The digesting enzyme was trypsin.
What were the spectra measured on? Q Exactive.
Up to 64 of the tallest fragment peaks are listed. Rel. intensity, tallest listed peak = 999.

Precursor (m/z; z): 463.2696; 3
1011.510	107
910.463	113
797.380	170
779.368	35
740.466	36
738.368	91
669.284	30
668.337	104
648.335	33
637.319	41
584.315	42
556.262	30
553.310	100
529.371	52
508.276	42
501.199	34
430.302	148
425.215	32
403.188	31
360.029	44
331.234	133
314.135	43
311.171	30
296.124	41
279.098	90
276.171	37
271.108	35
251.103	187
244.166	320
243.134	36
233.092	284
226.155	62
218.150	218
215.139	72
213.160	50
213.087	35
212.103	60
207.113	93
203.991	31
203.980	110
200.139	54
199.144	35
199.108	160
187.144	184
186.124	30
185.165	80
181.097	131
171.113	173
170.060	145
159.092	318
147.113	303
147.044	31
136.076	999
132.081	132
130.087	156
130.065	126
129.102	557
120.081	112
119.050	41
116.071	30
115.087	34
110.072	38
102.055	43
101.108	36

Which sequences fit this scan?
#1 KFKDEPNVVIAK, 99%

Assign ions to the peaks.
147.113 y1, 218.150 y2, 331.234 y3, 430.302 y4, 529.371 y5, 740.466 y7, 276.171 b2, 648.335 b5, 129.102 y1-18, 130.087 y1-17, 200.139 y2-18, 101.108 a1, 102.055 imm E, 120.081 imm F
Probable co-eluting peptide: YDPTIEDSYRK [z=3] - 279.098 b2, 553.310 y4, 668.337 y5, 797.380 y6, 910.463 y7, 1011.510 y8